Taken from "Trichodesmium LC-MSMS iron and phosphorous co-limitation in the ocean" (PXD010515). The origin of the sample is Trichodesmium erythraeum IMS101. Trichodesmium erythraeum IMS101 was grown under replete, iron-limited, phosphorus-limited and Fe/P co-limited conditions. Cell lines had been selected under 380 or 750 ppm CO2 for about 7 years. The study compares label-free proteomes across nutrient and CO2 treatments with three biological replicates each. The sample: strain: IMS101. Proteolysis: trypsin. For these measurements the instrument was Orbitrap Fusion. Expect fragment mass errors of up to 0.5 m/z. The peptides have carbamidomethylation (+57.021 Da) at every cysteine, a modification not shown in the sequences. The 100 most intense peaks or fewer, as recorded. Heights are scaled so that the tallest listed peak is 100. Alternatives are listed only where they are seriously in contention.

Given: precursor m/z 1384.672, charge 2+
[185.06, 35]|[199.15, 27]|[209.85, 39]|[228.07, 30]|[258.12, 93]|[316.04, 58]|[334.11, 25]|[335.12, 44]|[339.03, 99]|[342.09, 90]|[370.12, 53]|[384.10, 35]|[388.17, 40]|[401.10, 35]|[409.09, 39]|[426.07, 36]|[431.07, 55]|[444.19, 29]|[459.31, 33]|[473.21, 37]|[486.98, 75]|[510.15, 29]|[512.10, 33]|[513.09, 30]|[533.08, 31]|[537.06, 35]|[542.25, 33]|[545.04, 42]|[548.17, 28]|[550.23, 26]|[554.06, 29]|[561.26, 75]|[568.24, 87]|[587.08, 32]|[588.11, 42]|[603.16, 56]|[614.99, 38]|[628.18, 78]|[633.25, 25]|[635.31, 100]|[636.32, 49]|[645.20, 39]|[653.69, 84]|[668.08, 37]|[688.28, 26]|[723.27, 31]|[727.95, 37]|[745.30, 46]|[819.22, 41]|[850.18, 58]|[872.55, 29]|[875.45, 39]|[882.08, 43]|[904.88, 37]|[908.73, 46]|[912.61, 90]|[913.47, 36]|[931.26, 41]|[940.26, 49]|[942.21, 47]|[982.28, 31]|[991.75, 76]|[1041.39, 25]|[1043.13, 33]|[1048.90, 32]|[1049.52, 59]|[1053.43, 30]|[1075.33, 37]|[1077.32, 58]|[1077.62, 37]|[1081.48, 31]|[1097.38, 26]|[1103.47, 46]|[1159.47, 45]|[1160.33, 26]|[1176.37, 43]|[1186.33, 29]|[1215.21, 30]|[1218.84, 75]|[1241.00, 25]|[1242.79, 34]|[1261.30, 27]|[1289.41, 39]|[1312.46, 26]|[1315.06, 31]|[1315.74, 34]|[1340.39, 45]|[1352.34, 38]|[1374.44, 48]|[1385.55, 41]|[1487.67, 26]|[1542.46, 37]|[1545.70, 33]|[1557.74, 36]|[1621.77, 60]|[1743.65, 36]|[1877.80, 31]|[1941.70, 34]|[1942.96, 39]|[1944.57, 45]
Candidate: EQVFEMPTGGAAIM(+15.99)NQGENLLYLAR (confidence 0.85)
Mods: oxidation on M14
Molecular formula: C120H190N32O39S2
Intensity explained: 11%
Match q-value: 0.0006
Protein: Photosystem I reaction center subunit II (Tery_3791, Q10Y37)
Location: 38-62
Organism: Trichodesmium erythraeum
Precursor neutral mass: 2767.329 Da
Annotation: 635.31 -> y5; 991.75 -> y8 +ENL; 1621.77 -> y14; 875.45 -> y16++ +GA; 258.12 -> b2 +EQ; 633.25 -> b5 +VFE; 228.07 -> y2-H2O; 636.32 -> y5 M+1